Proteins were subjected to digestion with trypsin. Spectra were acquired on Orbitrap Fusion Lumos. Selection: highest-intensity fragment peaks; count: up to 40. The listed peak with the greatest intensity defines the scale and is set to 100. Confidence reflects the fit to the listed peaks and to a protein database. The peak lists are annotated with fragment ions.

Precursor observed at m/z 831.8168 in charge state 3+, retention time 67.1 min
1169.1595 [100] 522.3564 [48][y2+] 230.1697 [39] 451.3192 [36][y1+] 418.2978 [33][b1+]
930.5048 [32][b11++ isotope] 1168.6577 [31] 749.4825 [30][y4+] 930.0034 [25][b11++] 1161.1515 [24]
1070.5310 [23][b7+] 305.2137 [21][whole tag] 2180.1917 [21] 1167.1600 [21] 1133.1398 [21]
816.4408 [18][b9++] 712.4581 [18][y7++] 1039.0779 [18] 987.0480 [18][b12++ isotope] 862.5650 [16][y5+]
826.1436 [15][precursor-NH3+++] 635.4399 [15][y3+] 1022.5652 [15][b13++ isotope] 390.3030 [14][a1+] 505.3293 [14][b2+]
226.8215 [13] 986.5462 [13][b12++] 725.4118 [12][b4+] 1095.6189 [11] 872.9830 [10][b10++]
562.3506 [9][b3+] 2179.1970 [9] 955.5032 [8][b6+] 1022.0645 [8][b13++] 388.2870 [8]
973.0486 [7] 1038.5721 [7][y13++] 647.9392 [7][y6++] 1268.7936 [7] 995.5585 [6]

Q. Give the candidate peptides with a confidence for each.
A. {"[TMTpro]-LSGYTEDEK[TMTpro]LNIAK[TMTpro]": "high, 99%"}

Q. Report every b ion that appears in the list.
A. b1, b2, b3, b4, b6, b7, b9, b10, b11, b12 and b13.

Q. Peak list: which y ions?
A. y1, y2, y3, y4, y5, y6, y7 and y13.

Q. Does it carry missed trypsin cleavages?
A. 1, on the C-terminal side of K9.

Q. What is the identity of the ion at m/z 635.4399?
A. The ion y3+ accounts for m/z 635.4399: the last 3 residues (IAK), charge 1+.